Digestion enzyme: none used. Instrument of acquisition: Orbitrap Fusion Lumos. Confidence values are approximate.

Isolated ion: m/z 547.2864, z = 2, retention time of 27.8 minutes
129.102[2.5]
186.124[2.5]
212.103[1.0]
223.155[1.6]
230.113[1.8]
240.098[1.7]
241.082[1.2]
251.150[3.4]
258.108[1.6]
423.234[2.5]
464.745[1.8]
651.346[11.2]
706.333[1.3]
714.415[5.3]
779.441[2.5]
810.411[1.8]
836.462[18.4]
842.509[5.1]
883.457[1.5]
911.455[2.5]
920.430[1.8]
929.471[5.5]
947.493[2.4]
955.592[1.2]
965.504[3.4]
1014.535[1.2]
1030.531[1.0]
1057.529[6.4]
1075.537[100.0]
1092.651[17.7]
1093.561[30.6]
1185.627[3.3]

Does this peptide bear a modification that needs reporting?
No, there is none to report.

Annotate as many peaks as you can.
prec: 1093.561
y7: 836.462
y5: 651.346
y8: 965.504
b8-NH3: 911.455
y6: 779.441
y3: 423.234
y8-H2O: 947.493
b8++: 464.745
b7-NH3: 810.411
a2: 230.113
b2-H2O: 240.098
b2: 258.108
b2-NH3: 241.082

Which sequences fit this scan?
{"QEGKLDRTF": 0.99}

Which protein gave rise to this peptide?
NADH dehydrogenase [ubiquinone] 1 beta subcomplex subunit 4 (NDUFB4, O95168), residues 117 to 125.

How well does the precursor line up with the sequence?
The theoretical value, m/z 547.2855, yields a relative error of +1.7 ppm.